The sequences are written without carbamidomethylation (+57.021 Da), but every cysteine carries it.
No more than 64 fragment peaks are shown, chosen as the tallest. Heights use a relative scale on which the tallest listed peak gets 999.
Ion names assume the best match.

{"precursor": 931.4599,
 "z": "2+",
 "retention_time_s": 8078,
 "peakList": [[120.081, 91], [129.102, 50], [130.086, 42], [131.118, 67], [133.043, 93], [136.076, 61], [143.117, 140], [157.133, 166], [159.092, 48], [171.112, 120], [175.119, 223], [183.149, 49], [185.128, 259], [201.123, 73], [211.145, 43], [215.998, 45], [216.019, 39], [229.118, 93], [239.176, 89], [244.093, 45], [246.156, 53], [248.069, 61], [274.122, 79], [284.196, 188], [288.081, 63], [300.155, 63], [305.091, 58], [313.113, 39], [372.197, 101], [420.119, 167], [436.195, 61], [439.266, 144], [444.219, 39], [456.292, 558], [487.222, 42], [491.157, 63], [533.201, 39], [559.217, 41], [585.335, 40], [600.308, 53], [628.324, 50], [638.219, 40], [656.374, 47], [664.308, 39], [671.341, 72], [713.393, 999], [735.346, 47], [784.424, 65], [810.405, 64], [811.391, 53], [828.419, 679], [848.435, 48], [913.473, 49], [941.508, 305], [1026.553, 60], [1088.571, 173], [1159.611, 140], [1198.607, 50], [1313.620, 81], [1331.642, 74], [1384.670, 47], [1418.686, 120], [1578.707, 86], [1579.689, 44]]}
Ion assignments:
713.393 y7
828.419 y8
456.292 y4
941.508 y9
185.128 internal LA
175.119 y1
284.196 b3
1088.571 y10
420.119 internal CSGD
157.133 internal LA-28
439.266 y4-17
143.117 a2
1159.611 y11
1418.686 y14
171.112 b2
229.118 internal IN(+0.98)
133.043 C(cam) immonium
120.081 F immonium
1578.707 y15
274.122 internal IC
1331.642 y13
201.123 internal IN(+0.98)-28
810.405 y8-18
248.069 internal CS
305.091 internal CSG
246.156 y2
811.391 y8-17
183.149 internal PL-28
656.374 y6
244.093 internal GDA
211.145 internal PL
585.335 y5
Plausible peptides:
1) GLICSGDAFIN(+0.98)GAEPLAR - 0.99
Formula: C80H128N22O27S | Calculated mass: 1860.9040 Da | Share of listed intensity explained: 76% | Backbone bonds with an ion: 14 of 17 | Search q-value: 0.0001 | Organism: Proteus mirabilis

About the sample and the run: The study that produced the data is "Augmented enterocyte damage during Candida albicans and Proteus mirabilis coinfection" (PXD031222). The study's record names Candida albicans and Proteus mirabilis HI4320. The sample: strain: HI4320; medium: KBM cell culture medium; treatment: none (unconditioned medium); time: 5 h. Digest: trypsin. Spectra from Q Exactive HF.